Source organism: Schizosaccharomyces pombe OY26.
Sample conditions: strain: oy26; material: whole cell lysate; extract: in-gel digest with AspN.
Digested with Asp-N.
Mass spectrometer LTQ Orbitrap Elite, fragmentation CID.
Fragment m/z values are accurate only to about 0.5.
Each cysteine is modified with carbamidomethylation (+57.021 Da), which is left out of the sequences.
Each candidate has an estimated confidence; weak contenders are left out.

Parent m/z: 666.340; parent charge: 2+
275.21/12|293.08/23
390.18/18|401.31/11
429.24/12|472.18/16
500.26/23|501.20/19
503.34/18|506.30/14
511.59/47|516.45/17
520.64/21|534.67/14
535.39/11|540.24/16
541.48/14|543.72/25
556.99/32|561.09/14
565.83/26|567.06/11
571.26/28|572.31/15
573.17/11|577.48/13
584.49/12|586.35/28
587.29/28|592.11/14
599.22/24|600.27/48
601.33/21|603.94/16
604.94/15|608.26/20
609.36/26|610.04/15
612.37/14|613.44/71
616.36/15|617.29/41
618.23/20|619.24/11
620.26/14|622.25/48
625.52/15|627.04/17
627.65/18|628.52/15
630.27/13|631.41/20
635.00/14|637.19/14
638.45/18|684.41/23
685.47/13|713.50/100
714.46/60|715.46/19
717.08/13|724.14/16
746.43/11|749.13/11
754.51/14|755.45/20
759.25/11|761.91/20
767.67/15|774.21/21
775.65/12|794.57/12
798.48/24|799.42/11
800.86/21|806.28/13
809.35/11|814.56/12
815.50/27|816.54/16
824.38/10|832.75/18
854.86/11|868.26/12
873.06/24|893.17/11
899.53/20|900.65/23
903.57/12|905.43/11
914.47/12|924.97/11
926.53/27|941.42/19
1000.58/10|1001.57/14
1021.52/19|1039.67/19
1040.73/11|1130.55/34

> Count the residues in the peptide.
12 amino acid residues.

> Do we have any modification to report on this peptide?
None to report.

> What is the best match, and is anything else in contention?
PPAYAAINKLCN
How sure: secure, 99%
Could also be: n/a

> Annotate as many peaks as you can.
293.08 y2; 903.57 y8; 429.24 b4; 500.26 b5; 571.26 b6; 684.41 b7; 798.48 b8; 926.53 b9; 1039.67 b10; 600.27 b11^2+; 630.27 y5-H2O; 799.42 b8 M+1; 1040.73 b10 M+1

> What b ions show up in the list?
b4, b5, b6, b7, b8, b9, b10 and b11.

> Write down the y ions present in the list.
y2 and y8.